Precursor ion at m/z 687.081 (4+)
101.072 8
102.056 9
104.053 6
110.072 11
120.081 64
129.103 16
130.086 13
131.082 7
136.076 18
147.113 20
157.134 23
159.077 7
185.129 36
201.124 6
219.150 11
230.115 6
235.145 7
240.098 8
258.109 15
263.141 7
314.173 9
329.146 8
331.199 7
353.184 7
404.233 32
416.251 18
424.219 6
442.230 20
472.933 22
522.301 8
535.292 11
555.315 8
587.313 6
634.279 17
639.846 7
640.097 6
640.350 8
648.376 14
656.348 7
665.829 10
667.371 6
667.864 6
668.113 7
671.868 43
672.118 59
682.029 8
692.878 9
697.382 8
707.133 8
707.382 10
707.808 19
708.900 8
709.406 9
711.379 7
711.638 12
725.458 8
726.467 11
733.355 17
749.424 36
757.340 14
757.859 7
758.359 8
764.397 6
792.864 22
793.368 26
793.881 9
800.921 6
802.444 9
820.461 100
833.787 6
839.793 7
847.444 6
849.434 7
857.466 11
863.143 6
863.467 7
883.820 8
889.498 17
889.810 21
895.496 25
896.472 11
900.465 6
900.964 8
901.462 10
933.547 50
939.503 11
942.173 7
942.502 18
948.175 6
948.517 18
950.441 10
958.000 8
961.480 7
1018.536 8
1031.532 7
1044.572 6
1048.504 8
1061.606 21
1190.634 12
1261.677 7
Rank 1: ARGADRM[Oxidation]SSFGDFVALSDICDVPTAK [very likely]
Mods: oxidation on M7
Formula: C116H185N33O40S2
Calculated mass: 2744.2898 Da
Matched intensity: 21%
Cleavages seen: 11 of 25
Protein's organism: Mus musculus
Neutral mass: 2744.295 Da
Matched peaks:
- 147.113: y1 +K
- 416.251: y4 +PTA
- 733.355: y7 +CDV
- 961.480: y9 +DI
- 1048.504: y10 +S
- 314.173: b6²⁺
- 634.279: b12²⁺
- 707.808: b13²⁺ +F
- 757.340: b14²⁺ +V
- 792.864: b15²⁺ +A
- 950.441: b18²⁺ +LSD
- 129.103: y1-H2O
- 130.086: y1-NH3
- 201.124: y2-NH3
- 104.053: M immonium
- 120.081: F immonium
- 793.368: b15²⁺ M+1
Apparently also in the isolation window: LAEQIATLCATLK [z=2] - b2 185.129, b4 442.230, y5 535.292, b5 555.315, y6 648.376, y7 749.424, y8 820.461, y9 933.547, y10 1061.606, y12 1261.677

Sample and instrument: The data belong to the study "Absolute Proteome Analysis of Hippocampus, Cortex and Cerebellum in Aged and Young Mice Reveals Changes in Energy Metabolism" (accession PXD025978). Biological source: Mus musculus. Recorded for this sample: strain: C57BL/10J; extract: SDS lysate, MED FASP LysC and trypsin digest. Proteins were proteolysed with trypsin. Data were collected with HCD fragmentation on Q Exactive HF.